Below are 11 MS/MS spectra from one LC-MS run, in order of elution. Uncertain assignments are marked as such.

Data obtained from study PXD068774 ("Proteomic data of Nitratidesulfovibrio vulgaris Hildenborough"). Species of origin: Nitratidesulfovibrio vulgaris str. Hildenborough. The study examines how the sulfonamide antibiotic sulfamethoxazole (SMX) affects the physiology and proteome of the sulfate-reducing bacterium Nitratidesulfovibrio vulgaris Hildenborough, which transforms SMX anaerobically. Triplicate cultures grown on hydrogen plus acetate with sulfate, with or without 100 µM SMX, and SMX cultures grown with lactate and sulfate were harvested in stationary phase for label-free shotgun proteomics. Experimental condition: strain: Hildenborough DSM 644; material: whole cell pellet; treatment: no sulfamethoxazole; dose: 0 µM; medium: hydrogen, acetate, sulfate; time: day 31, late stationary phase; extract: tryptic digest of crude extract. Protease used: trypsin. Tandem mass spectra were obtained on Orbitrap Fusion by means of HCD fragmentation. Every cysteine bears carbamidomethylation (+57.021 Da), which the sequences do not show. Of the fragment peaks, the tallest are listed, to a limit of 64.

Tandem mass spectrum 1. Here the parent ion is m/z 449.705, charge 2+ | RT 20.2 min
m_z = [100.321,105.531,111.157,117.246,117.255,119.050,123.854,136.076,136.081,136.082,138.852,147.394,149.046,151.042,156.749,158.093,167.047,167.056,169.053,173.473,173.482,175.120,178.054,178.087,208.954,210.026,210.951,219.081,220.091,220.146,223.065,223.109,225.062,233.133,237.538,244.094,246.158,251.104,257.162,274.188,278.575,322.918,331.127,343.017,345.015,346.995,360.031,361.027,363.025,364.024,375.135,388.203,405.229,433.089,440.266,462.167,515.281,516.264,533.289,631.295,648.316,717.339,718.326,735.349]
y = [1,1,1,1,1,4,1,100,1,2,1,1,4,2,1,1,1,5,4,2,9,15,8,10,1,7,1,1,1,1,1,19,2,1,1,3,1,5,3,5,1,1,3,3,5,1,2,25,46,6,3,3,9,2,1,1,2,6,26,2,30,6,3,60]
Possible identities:
  YSDQMVR (confidence 90%)
Modified residues: none | Organism: Nitratidesulfovibrio vulgaris
Assigned peaks: imm. Y at 136.076, y1-NH3+ at 158.093, y1+ at 175.120, a2+ at 223.109, internal DQ at 244.094, b2+ at 251.104, y2-NH3+ at 257.162, y2+ at 274.188, internal SDQ at 331.127, internal DQM at 375.135, y3-NH3+ at 388.203, y3+ at 405.229, internal SDQM at 462.167, y4-H2O+ at 515.281, y4-NH3+ at 516.264, y4+ at 533.289, y5-NH3+ at 631.295, y5+ at 648.316, y6-H2O+ at 717.339, y6-NH3+ at 718.326, y6+ at 735.349

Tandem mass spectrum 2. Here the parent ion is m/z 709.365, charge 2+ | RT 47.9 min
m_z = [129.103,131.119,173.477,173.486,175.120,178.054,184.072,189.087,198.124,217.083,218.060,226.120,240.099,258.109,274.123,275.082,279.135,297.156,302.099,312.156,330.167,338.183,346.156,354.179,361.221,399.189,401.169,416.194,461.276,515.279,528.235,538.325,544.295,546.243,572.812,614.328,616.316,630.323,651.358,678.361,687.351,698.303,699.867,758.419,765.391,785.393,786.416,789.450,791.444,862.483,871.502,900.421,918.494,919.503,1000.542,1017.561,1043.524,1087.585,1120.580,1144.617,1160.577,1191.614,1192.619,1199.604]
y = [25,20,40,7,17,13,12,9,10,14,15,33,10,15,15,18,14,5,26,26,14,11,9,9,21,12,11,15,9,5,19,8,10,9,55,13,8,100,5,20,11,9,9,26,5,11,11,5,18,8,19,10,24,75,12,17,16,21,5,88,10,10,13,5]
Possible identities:
  N(deam)GEVVEQVTGAVSK (confidence 70%)
Assigned peaks: y1-H2O+ at 129.103, b3+ at 302.099, b4+ at 401.169, y5+ at 461.276, y8+ at 789.450, y9+ at 918.494, y10-NH3+ at 1000.542, y10+ at 1017.561

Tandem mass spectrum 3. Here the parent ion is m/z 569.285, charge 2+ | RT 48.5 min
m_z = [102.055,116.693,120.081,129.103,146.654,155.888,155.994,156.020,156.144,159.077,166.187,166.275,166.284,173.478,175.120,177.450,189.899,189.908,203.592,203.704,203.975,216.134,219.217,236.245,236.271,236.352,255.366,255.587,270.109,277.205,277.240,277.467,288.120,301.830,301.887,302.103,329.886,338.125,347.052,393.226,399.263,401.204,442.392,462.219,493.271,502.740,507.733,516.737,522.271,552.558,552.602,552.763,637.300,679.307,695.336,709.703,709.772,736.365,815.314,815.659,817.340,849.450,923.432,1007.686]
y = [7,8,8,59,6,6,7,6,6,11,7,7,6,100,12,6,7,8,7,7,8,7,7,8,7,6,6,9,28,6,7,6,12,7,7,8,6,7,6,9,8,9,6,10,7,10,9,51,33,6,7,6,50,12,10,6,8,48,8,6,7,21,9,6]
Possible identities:
  ASELVDEAFR at M+1 (confidence 99%)
Modified residues: none | Organism: Nitratidesulfovibrio vulgaris
Assigned peaks: imm. E at 102.055, imm. F at 120.081, b2+ at 159.077, y1+ at 175.120, b3-H2O+ at 270.109, b3+ at 288.120, y3+ at 393.226, b4+ at 401.204, y4+ at 522.271, y5+ at 637.300, y6+ at 736.365, y7+ at 849.450

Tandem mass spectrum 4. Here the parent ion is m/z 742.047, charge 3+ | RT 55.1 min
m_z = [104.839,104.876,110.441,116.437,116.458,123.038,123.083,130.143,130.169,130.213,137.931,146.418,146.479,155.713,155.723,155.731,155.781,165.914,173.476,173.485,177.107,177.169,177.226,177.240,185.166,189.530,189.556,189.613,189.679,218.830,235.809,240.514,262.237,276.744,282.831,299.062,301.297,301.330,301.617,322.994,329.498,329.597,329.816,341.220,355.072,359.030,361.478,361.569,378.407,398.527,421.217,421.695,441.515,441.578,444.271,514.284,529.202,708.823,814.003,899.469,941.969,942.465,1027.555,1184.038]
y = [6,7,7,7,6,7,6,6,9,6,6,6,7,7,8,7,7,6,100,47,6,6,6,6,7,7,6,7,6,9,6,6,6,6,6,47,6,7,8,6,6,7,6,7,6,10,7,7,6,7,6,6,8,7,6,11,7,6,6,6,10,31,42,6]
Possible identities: no peptide assigned

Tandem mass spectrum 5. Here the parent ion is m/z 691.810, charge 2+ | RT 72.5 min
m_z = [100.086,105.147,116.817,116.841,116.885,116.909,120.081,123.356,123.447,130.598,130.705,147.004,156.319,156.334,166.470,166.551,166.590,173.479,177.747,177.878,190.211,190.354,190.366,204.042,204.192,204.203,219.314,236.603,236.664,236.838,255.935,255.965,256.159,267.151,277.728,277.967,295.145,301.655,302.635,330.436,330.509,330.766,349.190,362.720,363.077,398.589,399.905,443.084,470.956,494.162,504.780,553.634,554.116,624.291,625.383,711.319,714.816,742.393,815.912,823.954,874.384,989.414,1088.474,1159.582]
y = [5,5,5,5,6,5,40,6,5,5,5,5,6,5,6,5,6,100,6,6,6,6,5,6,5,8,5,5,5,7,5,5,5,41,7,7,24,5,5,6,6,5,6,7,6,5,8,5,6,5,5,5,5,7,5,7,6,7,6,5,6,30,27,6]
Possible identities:
  FFVDYSGSMAMK (confidence 99%)
Modified residues: none | Organism: Nitratidesulfovibrio vulgaris
Assigned peaks: imm. F at 120.081, a2+ at 267.151, b2+ at 295.145, y3+ at 349.190, y6+ at 624.291, y7+ at 711.319, y8+ at 874.384, y9+ at 989.414, y10+ at 1088.474

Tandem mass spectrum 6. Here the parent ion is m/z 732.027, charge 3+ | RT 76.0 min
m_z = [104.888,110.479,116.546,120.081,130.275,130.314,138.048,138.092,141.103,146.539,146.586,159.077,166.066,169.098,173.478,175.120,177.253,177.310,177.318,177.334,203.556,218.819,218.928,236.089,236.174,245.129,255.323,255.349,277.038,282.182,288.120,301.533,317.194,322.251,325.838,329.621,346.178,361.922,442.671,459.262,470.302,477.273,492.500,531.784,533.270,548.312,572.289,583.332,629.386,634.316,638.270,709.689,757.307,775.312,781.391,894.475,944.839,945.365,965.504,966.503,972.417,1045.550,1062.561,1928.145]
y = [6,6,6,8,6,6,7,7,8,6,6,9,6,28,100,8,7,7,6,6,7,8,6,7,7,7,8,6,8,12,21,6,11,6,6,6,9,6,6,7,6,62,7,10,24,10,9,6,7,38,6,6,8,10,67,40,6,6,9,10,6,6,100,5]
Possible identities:
  TGEVDDASLAATPALFTTDAAR at M+1 (confidence 99%)
Modified residues: none | Organism: Nitratidesulfovibrio vulgaris
Assigned peaks: imm. F at 120.081, internal PA-CO at 141.103, b2+ at 159.077, internal PA at 169.098, y1+ at 175.120, internal PAL at 282.182, b3+ at 288.120, y3+ at 317.194, y10++ at 531.784, y5+ at 533.270, y6+ at 634.316, b8-H2O+ at 757.307, b8+ at 775.312, y7+ at 781.391, y8+ at 894.475, y9+ at 965.504, y9+ isotope at 966.503, y10+ at 1062.561

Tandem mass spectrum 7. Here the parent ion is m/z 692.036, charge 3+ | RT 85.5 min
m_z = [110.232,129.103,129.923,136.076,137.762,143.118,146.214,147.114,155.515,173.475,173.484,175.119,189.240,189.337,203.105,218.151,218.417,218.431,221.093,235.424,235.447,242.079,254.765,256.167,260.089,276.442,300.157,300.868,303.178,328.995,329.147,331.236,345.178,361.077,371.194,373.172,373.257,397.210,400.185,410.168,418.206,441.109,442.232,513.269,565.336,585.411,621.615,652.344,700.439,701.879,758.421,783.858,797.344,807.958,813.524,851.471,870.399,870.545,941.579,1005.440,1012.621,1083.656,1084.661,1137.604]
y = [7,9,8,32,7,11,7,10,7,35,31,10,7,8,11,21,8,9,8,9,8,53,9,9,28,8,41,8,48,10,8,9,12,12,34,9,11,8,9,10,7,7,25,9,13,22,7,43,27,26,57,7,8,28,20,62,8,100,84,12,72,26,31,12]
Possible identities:
  DSGISVIVGQRPGGAN(deam)YALAK (confidence 85%)
  DSGISVIVGQ(deam)RPGGANYALAK (confidence 10%)
Modified residues: deamidation on N16 | Organism: Nitratidesulfovibrio vulgaris
Assigned peaks for the leading candidate: y1-H2O+ at 129.103, imm. Y at 136.076, y1+ at 147.114, y2+ at 218.151, b3-H2O+ at 242.079, internal ALA at 256.167, b3+ at 260.089, y3+ at 331.236, a4+ at 345.178, b4+ at 373.172, y5+ at 565.336, y13++ at 652.344, y14++ at 701.879, y15++ at 758.421, y16++ at 807.958, y17++ at 851.471

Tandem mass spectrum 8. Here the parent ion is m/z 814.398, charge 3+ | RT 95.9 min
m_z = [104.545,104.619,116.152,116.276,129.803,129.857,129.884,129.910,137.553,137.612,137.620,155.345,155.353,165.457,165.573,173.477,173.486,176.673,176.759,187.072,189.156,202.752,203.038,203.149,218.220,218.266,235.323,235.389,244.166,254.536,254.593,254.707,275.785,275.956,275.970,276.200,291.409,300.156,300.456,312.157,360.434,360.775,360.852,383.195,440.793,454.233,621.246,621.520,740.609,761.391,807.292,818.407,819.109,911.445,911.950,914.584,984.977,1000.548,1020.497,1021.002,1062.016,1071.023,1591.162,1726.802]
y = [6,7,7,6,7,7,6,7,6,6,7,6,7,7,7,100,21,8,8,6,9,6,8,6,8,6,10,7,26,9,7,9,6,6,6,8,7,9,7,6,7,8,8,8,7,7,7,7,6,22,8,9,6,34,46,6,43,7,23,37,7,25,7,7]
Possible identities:
  ADLTAFWDEGTDRYAVVQGTPK at M+1 (confidence 90%)
Modified residues: none | Organism: Nitratidesulfovibrio vulgaris
Assigned peaks: b2+ at 187.072, y2+ at 244.166, b3+ at 300.156, b4-H2O+ at 383.195, b5-H2O+ at 454.233, y15++ at 818.407, y16++ at 911.445, y16++ isotope at 911.950, y17++ at 984.977, y18++ at 1020.497, y18++ isotope at 1021.002, y19-H2O++ at 1062.016, y19++ at 1071.023

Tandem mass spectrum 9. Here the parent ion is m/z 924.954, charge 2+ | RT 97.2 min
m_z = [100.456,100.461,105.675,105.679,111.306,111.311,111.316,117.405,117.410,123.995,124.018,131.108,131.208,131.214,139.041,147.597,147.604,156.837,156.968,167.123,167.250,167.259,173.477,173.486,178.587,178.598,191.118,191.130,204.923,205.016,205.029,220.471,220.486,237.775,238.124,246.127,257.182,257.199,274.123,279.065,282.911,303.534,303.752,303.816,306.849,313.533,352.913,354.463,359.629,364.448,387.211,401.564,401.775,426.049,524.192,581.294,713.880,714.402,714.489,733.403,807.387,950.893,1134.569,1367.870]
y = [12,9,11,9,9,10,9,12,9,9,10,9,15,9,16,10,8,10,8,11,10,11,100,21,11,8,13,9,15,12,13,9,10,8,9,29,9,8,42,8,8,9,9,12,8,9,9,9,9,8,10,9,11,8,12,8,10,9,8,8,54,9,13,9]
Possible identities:
  CLIGN(deam)GVVLDPEVFCR (confidence 55%)
Assigned peaks: a2+ at 246.127, b2+ at 274.123, b3+ at 387.211, y4+ at 581.294, y6+ at 807.387, y9+ at 1134.569

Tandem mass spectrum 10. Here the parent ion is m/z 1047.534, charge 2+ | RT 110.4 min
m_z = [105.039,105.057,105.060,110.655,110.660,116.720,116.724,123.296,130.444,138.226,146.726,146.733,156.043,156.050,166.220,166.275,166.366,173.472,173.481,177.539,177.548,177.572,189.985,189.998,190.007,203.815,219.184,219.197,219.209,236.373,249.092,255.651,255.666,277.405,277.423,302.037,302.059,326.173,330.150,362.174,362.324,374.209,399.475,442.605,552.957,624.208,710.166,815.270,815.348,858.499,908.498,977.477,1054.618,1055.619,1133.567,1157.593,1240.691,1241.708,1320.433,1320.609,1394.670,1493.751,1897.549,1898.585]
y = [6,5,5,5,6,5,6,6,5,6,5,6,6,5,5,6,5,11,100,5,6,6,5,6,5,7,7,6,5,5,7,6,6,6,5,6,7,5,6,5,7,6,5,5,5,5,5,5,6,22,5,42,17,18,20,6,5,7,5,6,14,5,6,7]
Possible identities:
  M(ox)TLADGTFWPVPVTLDVSK at M+1 (confidence 60%)
Assigned peaks: b2+ at 249.092, b3+ at 362.174, y8+ at 858.499, y10+ at 1054.618, y10+ isotope at 1055.619, y11+ at 1240.691

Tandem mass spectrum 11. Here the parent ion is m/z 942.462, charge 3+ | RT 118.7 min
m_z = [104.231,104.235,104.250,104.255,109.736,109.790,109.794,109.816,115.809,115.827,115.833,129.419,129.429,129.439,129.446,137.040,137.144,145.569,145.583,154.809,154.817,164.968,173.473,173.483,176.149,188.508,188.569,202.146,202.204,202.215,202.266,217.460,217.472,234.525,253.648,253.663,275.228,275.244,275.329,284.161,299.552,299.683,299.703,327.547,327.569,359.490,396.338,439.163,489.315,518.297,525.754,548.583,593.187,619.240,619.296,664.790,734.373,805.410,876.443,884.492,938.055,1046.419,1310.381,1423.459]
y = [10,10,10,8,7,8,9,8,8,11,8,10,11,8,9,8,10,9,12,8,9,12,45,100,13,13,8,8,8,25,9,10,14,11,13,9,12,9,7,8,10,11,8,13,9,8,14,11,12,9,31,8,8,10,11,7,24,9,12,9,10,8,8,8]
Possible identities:
  TAHDAAGQVQAIVAAAEEQSAASEEITR at M+1 (confidence 60%)
Assigned peaks: y4+ at 518.297, b11++ at 525.754, y6+ at 734.373, y7+ at 805.410, y8+ at 876.443